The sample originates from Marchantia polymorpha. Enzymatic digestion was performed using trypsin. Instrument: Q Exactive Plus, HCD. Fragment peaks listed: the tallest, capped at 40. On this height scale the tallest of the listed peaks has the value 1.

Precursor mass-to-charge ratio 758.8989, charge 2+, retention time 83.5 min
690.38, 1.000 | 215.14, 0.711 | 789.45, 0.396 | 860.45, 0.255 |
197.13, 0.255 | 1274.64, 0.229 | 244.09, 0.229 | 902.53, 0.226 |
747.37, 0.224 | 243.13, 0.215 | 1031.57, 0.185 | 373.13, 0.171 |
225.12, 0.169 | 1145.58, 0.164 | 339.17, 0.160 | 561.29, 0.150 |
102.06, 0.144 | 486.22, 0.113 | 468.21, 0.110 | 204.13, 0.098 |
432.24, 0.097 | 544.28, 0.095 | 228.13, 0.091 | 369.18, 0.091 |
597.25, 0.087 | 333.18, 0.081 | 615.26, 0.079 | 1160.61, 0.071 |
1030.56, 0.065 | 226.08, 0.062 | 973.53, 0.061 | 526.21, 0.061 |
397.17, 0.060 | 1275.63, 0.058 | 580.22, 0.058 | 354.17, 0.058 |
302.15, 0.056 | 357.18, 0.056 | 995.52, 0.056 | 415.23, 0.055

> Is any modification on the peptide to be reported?
No, there is none to report.

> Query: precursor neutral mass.
1515.783 Da; that is (m/z − 1.00728) times 2.

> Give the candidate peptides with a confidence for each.
EINEEIVPGFLEK, 99%

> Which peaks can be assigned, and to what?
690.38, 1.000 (y(6)) | 215.14, 0.711 (a(2)) | 789.45, 0.396 (y(7)) | 860.45, 0.255 (?) |
197.13, 0.255 (internal VP) | 1274.64, 0.229 (?) | 244.09, 0.229 (internal NE) | 902.53, 0.226 (y(8)) |
747.37, 0.224 (?) | 243.13, 0.215 (b(2)) | 1031.57, 0.185 (y(9)) | 373.13, 0.171 (internal NEE) |
225.12, 0.169 (b(2)-H2O) | 1145.58, 0.164 (?) | 339.17, 0.160 (b(3)-H2O) | 561.29, 0.150 (?) |
102.06, 0.144 (a(1)) | 486.22, 0.113 (b(4)) | 468.21, 0.110 (b(4)-H2O) | 204.13, 0.098 (?) |
432.24, 0.097 (?) | 544.28, 0.095 (?) | 228.13, 0.091 (internal IN) | 369.18, 0.091 (?) |
597.25, 0.087 (b(5)-H2O) | 333.18, 0.081 (?) | 615.26, 0.079 (b(5)) | 1160.61, 0.071 (y(10)) |
1030.56, 0.065 (?) | 226.08, 0.062 (internal NE-H2O) | 973.53, 0.061 (?) | 526.21, 0.061 (?) |
397.17, 0.060 (?) | 1275.63, 0.058 (?) | 580.22, 0.058 (?) | 354.17, 0.058 (?) |
302.15, 0.056 (internal PGF) | 357.18, 0.056 (b(3)) | 995.52, 0.056 (?) | 415.23, 0.055 (internal PGFL)

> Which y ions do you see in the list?
y6, y7, y8, y9 and y10.

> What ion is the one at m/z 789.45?
Ion: y(7). m/z: 789.45. Corresponds to the last 7 residues (VPGFLEK), charge 1+.

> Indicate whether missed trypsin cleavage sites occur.
No, none.

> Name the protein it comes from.
Mitochondrial Rho GTPase (AXG93_4530s1130, A0A176VVL6), residues 473 to 485.